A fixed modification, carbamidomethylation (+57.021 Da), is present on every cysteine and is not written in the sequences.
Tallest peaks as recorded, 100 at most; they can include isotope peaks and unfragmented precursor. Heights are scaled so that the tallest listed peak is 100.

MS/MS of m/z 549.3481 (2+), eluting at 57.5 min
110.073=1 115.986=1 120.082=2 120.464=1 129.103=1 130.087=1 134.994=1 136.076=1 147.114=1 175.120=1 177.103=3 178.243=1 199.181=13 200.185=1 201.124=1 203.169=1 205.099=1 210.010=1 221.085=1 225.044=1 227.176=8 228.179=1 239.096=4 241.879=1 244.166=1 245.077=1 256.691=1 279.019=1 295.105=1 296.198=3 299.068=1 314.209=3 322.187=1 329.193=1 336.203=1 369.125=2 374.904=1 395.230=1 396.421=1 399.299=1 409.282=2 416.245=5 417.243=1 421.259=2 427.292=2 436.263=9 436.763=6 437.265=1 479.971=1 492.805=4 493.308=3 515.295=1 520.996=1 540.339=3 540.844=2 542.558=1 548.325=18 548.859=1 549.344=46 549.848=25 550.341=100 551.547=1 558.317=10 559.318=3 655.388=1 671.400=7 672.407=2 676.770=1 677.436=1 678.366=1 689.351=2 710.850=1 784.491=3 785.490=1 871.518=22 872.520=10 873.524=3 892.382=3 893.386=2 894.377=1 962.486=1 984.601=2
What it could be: {"ILSLIHVFR": "almost certain"}
PTMs: none; Monoisotopic mass: 1096.6757 Da; Matched intensity: 56%; Protein match: Lysosome membrane protein 2 (SCARB2, Q14108); Location: 184-192; Precursor neutral mass: 1096.682 Da; Residues the ladder does not order: none
Peak assignments:
mz,ion
110.073,imm H
120.082,imm F
175.120,y1
199.181,a2
200.185,a2+i
201.124,int(LS)
227.176,b2
228.179,b2+i
296.198,b3-H2O
314.209,b3
322.187,y2
336.203,y5(2+)
399.299,a4
409.282,b4-H2O
421.259,y3
427.292,b4
436.263,y7(2+)
436.763,y7(2+)+i
437.265,y7(2+)+2i
492.805,y8(2+)
493.308,y8(2+)+i
540.339,precursor-H2O(2+)
540.844,precursor-H2O(2+)+i
549.344,precursor(2+)
549.848,precursor(2+)+i
558.317,y4
559.318,y4+i
671.400,y5
672.407,y5+i
677.436,b6
784.491,y6
785.490,y6+i
871.518,y7
872.520,y7+i
873.524,y7+2i
984.601,y8

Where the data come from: Species sampled: Homo sapiens. The data were collected using HCD fragmentation.